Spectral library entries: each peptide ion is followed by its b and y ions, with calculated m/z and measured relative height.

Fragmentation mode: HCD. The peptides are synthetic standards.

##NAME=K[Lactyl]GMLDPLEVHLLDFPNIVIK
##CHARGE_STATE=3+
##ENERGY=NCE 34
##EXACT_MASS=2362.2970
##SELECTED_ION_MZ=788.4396
|m/z|Abund|ion|
|:-:|:-:|:-:|
|389.185|1000|b3|
|258.145|655|b2|
|1058.625|272|y9|
|260.197|222|y2|
|830.513|219|y7|
|1308.767|198|y11|
|874.011|193|y15 2+|
|1171.708|192|y10|
|617.296|180|b5|
|147.113|171|y1|
|683.445|167|y6|
|945.540|146|y8|
|359.265|123|y3|
|1407.836|74|y12|
|654.887|73|y11 2+|
|1055.544|68|b9|
|502.269|58|b4|
|827.433|50|b7|
|767.403|48|b13 2+|
|596.805|47|b10 2+|
|956.476|42|b8|
|931.525|40|y16 2+|
|714.349|36|b6|
|1082.098|33|y19 2+|
|472.349|30|y4|
|988.067|29|y17 2+|
|1053.587|22|y18 2+|
|704.422|22|y12 2+|
|840.937|22|b14 2+|
|1536.878|19|y13|
|1680.867|18|b14|
|1533.798|14|b13|
|653.347|11|b11 2+|
|1305.687|11|b11|
$$$$

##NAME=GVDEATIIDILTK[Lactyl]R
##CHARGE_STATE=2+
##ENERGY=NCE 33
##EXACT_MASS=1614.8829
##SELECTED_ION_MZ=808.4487
|m/z|Abund|ion|
|:-:|:-:|:-:|
|930.562|1000|y7|
|1144.694|612|y9|
|817.478|594|y6|
|702.451|489|y5|
|1043.646|455|y8|
|1215.731|249|y10|
|589.367|237|y4|
|272.124|198|b3|
|476.283|196|y3|
|175.119|188|y1|
|157.097|136|b2|
|375.235|79|y2|
|401.167|74|b4|
|1459.800|63|y12|
|573.251|53|b6|
|1344.773|49|y11|
|472.204|41|b5|
|686.336|22|b7|
|1441.778|14|b13|
|721.393|11|b13 2+|
|914.447|5|b9|
$$$$

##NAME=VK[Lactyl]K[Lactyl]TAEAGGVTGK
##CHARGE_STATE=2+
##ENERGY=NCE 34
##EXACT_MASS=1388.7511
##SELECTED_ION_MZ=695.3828
|m/z|Abund|ion|
|:-:|:-:|:-:|
|147.113|1000|y1|
|300.192|526|b2|
|1090.574|469|y11|
|890.458|373|y10|
|789.410|272|y9|
|204.134|179|y2|
|589.330|159|y7|
|518.293|126|y6|
|305.182|124|y3|
$$$$

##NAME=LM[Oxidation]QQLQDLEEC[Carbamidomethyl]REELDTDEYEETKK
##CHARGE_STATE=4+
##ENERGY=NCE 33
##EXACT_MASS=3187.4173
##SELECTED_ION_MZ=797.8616
|m/z|Abund|ion|
|:-:|:-:|:-:|
|517.244|1000|b4|
|926.447|945|y7|
|261.127|943|b2|
|634.341|867|y5|
|1142.521|808|y9|
|376.255|753|y3|
|1041.474|620|y8|
|505.298|557|y4|
|147.113|552|y1|
|389.185|542|b3|
|1257.548|525|y10|
|275.208|395|y2|
|521.240|250|y8 2+|
|399.206|240|y6 2+|
|630.328|229|b5|
|629.278|197|y10 2+|
$$$$

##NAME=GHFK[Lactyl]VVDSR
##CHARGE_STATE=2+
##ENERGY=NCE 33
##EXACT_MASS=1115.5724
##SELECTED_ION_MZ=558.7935
|m/z|Abund|ion|
|:-:|:-:|:-:|
|262.151|1000|y2|
|195.088|897|b2|
|922.499|733|y7|
|175.119|622|y1|
|775.431|379|y6|
|542.272|297|b4|
|342.156|246|b3|
|575.315|178|y5|
|530.283|171|y8 2+|
|476.246|120|y4|
|641.341|87|b5|
|855.436|71|b7|
|377.178|55|y3|
$$$$

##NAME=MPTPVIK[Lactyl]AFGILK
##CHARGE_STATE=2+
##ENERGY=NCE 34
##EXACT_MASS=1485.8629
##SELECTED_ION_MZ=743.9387
|m/z|Abund|ion|
|:-:|:-:|:-:|
|1157.729|1000|y10|
|330.148|725|b3|
|961.608|579|y8|
|579.368|490|y10 2+|
|848.524|442|y7|
|648.408|327|y6|
|147.113|277|y1|
|260.197|250|y2|
|1258.777|240|y11|
|229.101|226|b2|
|577.371|209|y5|
|1060.677|182|y9|
|430.302|146|y4|
|1355.830|103|y12|
|481.308|68|y8 2+|
|629.892|51|y11 2+|
|839.470|50|b7|
|526.269|47|b5|
|910.507|45|b8|
|1114.597|44|b10|
|373.281|41|y3|
|639.353|36|b6|
|1227.681|26|b11|
|678.419|23|y12 2+|
$$$$

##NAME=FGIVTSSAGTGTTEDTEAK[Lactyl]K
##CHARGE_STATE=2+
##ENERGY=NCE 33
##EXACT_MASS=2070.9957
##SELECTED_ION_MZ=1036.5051
|m/z|Abund|ion|
|:-:|:-:|:-:|
|318.181|1000|b3|
|1309.612|852|y12|
|1309.627|852|b14|
|1151.543|606|y10|
|648.356|520|y5|
|1655.761|438|y16|
|347.229|398|y2|
|1554.713|388|y15|
|418.266|384|y3|
|1380.649|376|y13|
|993.474|346|y8|
|1467.681|333|y14|
|205.097|317|b2|
|763.383|302|y6|
|1252.590|266|y11|
|892.426|251|y7|
|547.309|231|y4|
|1094.521|212|y9|
|417.250|127|b4|
|147.113|123|y1|
|1754.829|81|y17|
|518.297|77|b5|
$$$$

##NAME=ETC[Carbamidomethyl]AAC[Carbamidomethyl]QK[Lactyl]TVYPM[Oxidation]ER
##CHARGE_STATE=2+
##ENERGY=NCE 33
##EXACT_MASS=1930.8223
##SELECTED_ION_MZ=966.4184
|m/z|Abund|ion|
|:-:|:-:|:-:|
|548.250|1000|y4|
|711.313|706|y5|
|911.429|332|y7|
|175.119|225|y1|
|1111.545|220|y8|
|810.381|137|y6|
|1239.604|116|y9|
|304.162|56|y2|
$$$$

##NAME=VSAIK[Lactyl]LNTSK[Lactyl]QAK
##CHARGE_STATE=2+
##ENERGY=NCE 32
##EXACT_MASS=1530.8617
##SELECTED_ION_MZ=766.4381
|m/z|Abund|ion|
|:-:|:-:|:-:|
|346.208|1000|y3|
|258.145|922|b3|
|546.325|533|y4|
|147.113|464|y1|
|1274.731|233|y10|
|371.229|166|b4|
|571.345|102|b5|
|637.869|88|y10 2+|
|986.552|65|b9|
|218.150|57|y2|
|593.838|50|b10 2+|
|1186.668|40|b10|
|1385.763|22|b12|
|493.779|20|b9 2+|
|633.357|20|y5|
|673.388|18|y11 2+|
|657.867|9|b11 2+|
|1314.726|7|b11|
|481.269|4|y8 2+|
|1161.647|3|y9|
$$$$